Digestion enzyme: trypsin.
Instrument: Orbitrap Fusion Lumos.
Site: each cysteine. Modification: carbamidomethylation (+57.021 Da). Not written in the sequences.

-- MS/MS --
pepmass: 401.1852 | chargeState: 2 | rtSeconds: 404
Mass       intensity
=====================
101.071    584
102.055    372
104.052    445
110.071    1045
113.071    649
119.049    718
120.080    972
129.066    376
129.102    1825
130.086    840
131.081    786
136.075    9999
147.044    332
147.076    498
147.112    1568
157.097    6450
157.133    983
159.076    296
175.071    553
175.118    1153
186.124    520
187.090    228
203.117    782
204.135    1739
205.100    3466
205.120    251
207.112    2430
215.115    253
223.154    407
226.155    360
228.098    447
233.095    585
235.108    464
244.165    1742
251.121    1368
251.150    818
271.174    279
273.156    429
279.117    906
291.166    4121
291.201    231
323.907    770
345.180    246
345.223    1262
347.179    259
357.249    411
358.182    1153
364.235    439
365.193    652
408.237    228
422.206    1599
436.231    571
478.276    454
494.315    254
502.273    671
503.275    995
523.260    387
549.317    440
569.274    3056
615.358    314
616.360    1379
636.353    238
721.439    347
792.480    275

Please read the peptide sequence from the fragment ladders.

Precursor m/z 401.1852 at 2+ works out to 800.356 Da neutral mass.

Reading from the C-terminal end, the y series starts at water plus a proton (19.018):
y1 147.112: +128.094 = K
y2 204.135: +57.023 = G
y3 291.166: +87.031 = S
y4 422.206: +131.040 = M
y5 569.274: +147.068 = F
Step from the final y ion to the whole peptide (MH+): 232.09 = a gap, perhaps M + T

Reading, N- to C-terminus: <gap 232.09>FMSGK (unresolved stretches are given as masses).

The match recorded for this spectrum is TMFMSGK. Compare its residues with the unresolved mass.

- TM: calculated 232.088, observed 232.09
Whole peptide: calculated 800.356 Da, measured 800.356.

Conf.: confident
Peak identities: 104.05 [imm M] | 120.08 [imm F] | 129.10 [y1-H2O] | 130.09 [y1-NH3] | 147.11 [y1] | 186.12 [y2-H2O] | 204.14 [y2] | 205.10 [a2] | 233.10 [b2] | 273.16 [y3-H2O] | 291.17 [y3] | 422.21 [y4] | 569.27 [y5]